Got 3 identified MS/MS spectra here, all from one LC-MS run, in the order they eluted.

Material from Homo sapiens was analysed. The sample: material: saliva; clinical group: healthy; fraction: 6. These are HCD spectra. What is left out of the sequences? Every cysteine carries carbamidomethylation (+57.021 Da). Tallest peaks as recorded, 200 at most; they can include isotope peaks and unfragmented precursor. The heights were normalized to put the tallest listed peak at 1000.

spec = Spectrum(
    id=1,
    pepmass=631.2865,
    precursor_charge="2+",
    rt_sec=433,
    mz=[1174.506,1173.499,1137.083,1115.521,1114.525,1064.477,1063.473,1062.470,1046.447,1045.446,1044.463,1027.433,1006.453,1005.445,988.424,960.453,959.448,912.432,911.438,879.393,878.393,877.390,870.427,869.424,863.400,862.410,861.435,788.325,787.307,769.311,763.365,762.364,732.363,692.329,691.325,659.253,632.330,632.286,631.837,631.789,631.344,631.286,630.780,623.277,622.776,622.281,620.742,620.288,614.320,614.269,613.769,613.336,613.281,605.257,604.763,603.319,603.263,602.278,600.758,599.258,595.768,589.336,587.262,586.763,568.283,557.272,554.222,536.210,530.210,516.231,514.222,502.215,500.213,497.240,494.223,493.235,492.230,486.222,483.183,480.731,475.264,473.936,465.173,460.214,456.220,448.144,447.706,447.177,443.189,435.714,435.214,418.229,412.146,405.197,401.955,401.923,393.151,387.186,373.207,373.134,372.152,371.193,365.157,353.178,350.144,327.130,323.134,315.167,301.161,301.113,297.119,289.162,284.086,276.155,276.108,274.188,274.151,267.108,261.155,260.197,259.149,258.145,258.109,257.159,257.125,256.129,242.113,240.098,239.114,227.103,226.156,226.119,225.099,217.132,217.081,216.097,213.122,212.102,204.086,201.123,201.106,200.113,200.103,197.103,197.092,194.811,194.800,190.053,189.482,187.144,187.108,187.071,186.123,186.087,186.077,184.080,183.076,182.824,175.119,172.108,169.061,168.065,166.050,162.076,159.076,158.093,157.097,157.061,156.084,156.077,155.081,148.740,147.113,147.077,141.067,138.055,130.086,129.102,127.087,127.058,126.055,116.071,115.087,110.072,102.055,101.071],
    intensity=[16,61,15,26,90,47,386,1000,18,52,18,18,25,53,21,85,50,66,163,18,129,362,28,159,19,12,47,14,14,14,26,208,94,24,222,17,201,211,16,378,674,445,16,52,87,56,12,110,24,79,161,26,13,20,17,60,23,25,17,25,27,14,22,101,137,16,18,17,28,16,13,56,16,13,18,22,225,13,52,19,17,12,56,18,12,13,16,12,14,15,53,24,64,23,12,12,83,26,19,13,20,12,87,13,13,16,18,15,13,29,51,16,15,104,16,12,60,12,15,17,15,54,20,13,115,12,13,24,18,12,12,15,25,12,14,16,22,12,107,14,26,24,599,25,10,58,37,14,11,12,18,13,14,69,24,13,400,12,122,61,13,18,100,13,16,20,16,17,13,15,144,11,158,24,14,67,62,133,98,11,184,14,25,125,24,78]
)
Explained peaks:
- immonium Q, 101.071
- immonium E, 102.055
- y1-H2O, 129.102
- y1-NH3, 130.086
- y1, 147.113
- QG-CO internal, 158.093
- DA-CO internal, 159.076
- a2, 172.108
- b2-NH3, 183.076
- b2-NH3 isotope, 184.080
- QG internal, 186.087
- DA internal, 187.071
- b2, 200.103
- b2 isotope, 201.106
- QS internal, 216.097
- SE internal, 217.081
- b3-H2O, 239.114
- b3-NH3, 240.098
- b3, 257.125
- DAA internal, 258.109
- y2-H2O, 258.145
- y2-H2O isotope, 259.149
- y2, 276.155
- GQD internal, 301.113
- GQDA internal, 372.152
- y3-H2O, 387.186
- y3, 405.197
- b5-NH3, 483.183
- y4, 492.230
- y4 isotope, 493.235
- y9-H2O++, 494.223
- b5, 500.213
- b6-NH3, 554.222
- y11-H2O++, 586.763
- y11-H2O++ isotope, 587.262
- y11++, 595.768
- y5-H2O, 602.278
- y5-NH3, 603.263
- y5, 620.288
- prec-H2O++, 622.281
- prec-NH3++, 622.776
- prec-NH3++ isotope, 623.277
- prec++, 631.286
- prec++ isotope, 631.789
- prec++ 2nd isotope, 632.286
- y6, 691.325
- y6 isotope, 692.329
- y7, 762.364
- y7 isotope, 763.365
- y8, 877.390
- y8 isotope, 878.393
- y8 2nd isotope, 879.393
- y9-NH3, 988.424
- y9, 1005.445
- y9 isotope, 1006.453
- y10-H2O, 1044.463
- y10-NH3, 1045.446
- y10-NH3 isotope, 1046.447
- y10, 1062.470
- y10 isotope, 1063.473
- y10 2nd isotope, 1064.477
- y11-NH3, 1173.499
- y11-NH3 isotope, 1174.506
Top hit: AQGQDAAQSEEK
Match confidence: confident, 99%
Monoisotopic mass: 1260.5582 Da; Bonds covered: 11 of 11

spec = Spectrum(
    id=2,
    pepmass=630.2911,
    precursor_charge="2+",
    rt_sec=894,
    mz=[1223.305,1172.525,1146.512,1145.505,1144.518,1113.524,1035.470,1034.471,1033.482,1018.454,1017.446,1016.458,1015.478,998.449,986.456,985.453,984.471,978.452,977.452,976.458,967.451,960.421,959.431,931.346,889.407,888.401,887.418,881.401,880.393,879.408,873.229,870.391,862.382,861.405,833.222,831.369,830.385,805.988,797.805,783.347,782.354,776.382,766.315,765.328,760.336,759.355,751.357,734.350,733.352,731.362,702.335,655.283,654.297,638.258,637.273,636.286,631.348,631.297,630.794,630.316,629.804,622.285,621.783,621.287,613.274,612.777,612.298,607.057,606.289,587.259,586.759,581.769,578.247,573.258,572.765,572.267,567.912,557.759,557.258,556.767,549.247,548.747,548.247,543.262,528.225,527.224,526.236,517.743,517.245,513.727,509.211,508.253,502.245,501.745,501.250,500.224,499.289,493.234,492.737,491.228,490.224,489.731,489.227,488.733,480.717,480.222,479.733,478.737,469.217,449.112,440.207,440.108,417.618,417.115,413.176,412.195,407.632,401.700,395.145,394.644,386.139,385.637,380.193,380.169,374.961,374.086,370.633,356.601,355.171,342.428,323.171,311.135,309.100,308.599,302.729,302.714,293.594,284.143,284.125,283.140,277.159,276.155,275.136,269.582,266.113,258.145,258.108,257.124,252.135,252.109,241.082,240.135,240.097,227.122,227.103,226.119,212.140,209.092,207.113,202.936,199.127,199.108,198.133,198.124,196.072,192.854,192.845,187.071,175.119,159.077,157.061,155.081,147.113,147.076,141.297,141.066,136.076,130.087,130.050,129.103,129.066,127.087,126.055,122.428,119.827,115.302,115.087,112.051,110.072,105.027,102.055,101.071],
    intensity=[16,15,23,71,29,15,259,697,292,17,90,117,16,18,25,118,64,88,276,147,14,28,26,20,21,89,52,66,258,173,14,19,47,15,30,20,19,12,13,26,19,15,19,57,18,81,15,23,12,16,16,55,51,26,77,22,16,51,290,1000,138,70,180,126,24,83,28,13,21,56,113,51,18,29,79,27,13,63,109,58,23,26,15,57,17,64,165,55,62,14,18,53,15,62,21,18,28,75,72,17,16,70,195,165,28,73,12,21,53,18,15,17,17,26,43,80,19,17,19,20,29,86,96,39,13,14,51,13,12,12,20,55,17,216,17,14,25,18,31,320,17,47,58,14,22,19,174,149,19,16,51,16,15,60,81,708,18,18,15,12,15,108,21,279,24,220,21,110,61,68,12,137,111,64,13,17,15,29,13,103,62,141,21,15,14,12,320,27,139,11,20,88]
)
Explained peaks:
- immonium Q, 101.071
- immonium H, 110.072
- GP-CO internal, 127.087
- y1-H2O, 129.066
- y1-NH3, 130.050
- y1, 147.076
- GP internal, 155.081
- a2, 198.124
- PQ[Deamidated]-CO internal, 199.108
- a2 isotope, 199.127
- b2-NH3, 209.092
- b2, 226.119
- PQ[Deamidated] internal, 227.103
- b2 isotope, 227.122
- GGH internal, 252.109
- GPP internal, 252.135
- y2-H2O, 257.124
- y2-NH3, 258.108
- b3-NH3, 266.113
- y2, 275.136
- b3, 283.140
- b3 isotope, 284.143
- QGGH internal, 380.169
- b4, 380.193
- y3, 412.195
- y4, 469.217
- y9-NH3++, 480.717
- y9++, 489.227
- y9++ isotope, 489.731
- b10++, 493.234
- y5-NH3, 509.211
- y5, 526.236
- b11-H2O++, 548.247
- b11-NH3++, 548.747
- b11-NH3++ isotope, 549.247
- b11++, 557.258
- b11++ isotope, 557.759
- y11-NH3++, 573.258
- y11++, 581.769
- b6, 606.289
- prec-H2O++, 621.287
- prec-NH3++, 621.783
- prec-NH3++ isotope, 622.285
- y6-NH3, 637.273
- y6, 654.297
- b7, 734.350
- y7-NH3, 766.315
- y7, 783.347
- b9-H2O, 830.385
- b9-NH3, 831.369
- y8, 880.393
- y8 isotope, 881.401
- y9-NH3, 960.421
- b10-H2O, 967.451
- y9, 977.452
- y9 isotope, 978.452
- b10, 985.453
- b10 isotope, 986.456
- y10-NH3, 1017.446
- y10-NH3 isotope, 1018.454
- y10, 1034.471
- y10 isotope, 1035.470
- y11-NH3, 1145.505
- y11-NH3 isotope, 1146.512
Top hit: PQGPPQ[Deamidated]QGGHQQ
Match confidence: confident, 98%
Monoisotopic mass: 1258.5691 Da; Bonds covered: 11 of 11

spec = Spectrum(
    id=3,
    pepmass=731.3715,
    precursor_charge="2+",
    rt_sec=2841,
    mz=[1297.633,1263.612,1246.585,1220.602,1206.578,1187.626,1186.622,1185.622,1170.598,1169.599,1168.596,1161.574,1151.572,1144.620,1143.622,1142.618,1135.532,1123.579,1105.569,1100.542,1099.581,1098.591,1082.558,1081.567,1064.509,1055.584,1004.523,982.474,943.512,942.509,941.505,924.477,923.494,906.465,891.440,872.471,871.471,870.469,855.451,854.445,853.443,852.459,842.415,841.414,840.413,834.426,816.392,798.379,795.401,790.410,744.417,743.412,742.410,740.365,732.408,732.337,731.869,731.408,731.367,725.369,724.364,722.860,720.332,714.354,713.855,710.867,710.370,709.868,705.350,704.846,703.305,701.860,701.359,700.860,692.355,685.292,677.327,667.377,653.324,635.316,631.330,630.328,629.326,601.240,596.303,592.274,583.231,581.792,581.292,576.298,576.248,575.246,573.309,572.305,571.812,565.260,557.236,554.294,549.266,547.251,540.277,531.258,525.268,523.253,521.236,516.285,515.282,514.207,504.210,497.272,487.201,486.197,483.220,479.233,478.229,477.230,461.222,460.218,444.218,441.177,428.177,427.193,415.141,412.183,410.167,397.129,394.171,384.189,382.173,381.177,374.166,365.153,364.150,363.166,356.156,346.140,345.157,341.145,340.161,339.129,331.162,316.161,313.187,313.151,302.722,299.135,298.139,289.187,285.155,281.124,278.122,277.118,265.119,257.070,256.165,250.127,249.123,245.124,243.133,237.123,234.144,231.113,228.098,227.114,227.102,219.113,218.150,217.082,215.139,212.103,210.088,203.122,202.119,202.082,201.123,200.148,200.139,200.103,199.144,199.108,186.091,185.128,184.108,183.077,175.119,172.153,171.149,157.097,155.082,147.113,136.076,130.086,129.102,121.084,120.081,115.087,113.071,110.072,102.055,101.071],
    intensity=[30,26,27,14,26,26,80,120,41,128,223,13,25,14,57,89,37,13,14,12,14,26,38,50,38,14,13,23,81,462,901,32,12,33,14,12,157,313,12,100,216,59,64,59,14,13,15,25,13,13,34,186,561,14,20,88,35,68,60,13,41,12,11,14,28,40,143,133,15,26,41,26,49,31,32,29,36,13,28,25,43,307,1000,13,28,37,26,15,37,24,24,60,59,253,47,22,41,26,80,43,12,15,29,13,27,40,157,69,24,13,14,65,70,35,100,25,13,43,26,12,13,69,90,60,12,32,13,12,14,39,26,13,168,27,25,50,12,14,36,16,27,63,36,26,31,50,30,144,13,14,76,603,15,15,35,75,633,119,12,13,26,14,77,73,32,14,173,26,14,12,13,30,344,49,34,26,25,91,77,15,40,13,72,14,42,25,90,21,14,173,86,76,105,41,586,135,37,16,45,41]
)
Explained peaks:
- immonium Q, 101.071
- immonium E, 102.055
- immonium F, 120.081
- immonium F isotope, 121.084
- y1-H2O, 129.102
- y1-NH3, 130.086
- y1, 147.113
- GP internal, 155.082
- PE-CO internal, 199.108
- AQ internal, 200.103
- y2-H2O, 200.139
- y2-NH3, 201.123
- GGP internal, 212.103
- ES internal, 217.082
- y2, 218.150
- PE internal, 227.102
- SR[Deamidated]-H2O internal, 227.114
- SR[Deamidated] internal, 245.124
- a2, 249.123
- a2 isotope, 250.127
- b2, 277.118
- b2 isotope, 278.122
- y3, 289.187
- PEA internal, 298.139
- AQL internal, 313.187
- SR[Deamidated]A internal, 316.161
- GGPE internal, 341.145
- b3-H2O, 346.140
- ESR[Deamidated]-H2O internal, 356.156
- b3, 364.150
- b3 isotope, 365.153
- ESR[Deamidated] internal, 374.166
- SR[Deamidated]AQ internal, 444.218
- y5-H2O, 497.272
- b4-NH3, 504.210
- y5, 515.282
- y5 isotope, 516.285
- b4, 521.236
- y6-H2O, 554.294
- y6, 572.305
- y6 isotope, 573.309
- b5-NH3, 575.246
- b5-NH3 isotope, 576.248
- b5, 592.274
- y7, 629.326
- y7 isotope, 630.328
- y7 2nd isotope, 631.330
- b6-NH3, 703.305
- b6, 720.332
- prec-NH3++, 722.860
- prec++, 731.367
- prec++ isotope, 731.869
- y8, 742.410
- y8 isotope, 743.412
- y8 2nd isotope, 744.417
- b7-NH3, 816.392
- y9-H2O, 852.459
- y9-NH3, 853.443
- y9-NH3 isotope, 854.445
- y9-NH3 2nd isotope, 855.451
- y9, 870.469
- y9 isotope, 871.471
- y9 2nd isotope, 872.471
- y10-H2O, 923.494
- y10-NH3, 924.477
- y10, 941.505
- y10 isotope, 942.509
- y10 2nd isotope, 943.512
- y11-NH3, 1081.567
- y11, 1098.591
- y12-NH3, 1168.596
- y12-NH3 isotope, 1169.599
- y12-NH3 2nd isotope, 1170.598
- y12, 1185.622
- y12 isotope, 1186.622
- y12 2nd isotope, 1187.626
Top hit: FESR[Deamidated]AQLGGPEAAK
Match confidence: confident, 99%
Monoisotopic mass: 1460.7260 Da; Bonds covered: 11 of 13